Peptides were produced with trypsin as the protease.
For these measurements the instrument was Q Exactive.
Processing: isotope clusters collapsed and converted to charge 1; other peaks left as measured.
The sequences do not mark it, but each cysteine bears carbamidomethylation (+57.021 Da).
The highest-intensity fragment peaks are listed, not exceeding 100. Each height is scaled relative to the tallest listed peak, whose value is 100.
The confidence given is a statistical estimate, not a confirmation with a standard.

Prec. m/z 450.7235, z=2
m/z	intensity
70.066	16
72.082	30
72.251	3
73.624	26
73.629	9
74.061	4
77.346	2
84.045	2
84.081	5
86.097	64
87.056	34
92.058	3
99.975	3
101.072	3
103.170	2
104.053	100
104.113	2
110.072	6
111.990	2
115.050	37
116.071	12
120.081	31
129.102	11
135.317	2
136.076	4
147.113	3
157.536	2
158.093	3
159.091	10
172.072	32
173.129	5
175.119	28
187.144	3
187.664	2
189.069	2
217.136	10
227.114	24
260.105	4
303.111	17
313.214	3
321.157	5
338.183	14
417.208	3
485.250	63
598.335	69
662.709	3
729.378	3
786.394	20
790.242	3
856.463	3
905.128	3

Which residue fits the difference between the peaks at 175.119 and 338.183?
The step is 163.064; tyrosine (Y) has residue mass 163.063 and matches it.

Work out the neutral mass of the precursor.
That works out to 899.432 Da: (m/z − 1.00728) × 2.

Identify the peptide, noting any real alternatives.
[Carbamyl]-AGMIFYR
Chance of being right: 90%

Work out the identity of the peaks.
- immonium L/I, 86.097
- a1, 87.056
- immonium M, 104.053
- b1, 115.050
- immonium F, 120.081
- immonium Y, 136.076
- y1-NH3, 158.093
- b2, 172.072
- y1, 175.119
- internal GM, 189.069
- b3, 303.111
- y2-NH3, 321.157
- y2, 338.183
- y3, 485.250
- y4, 598.335
- y5, 729.378
- y6, 786.394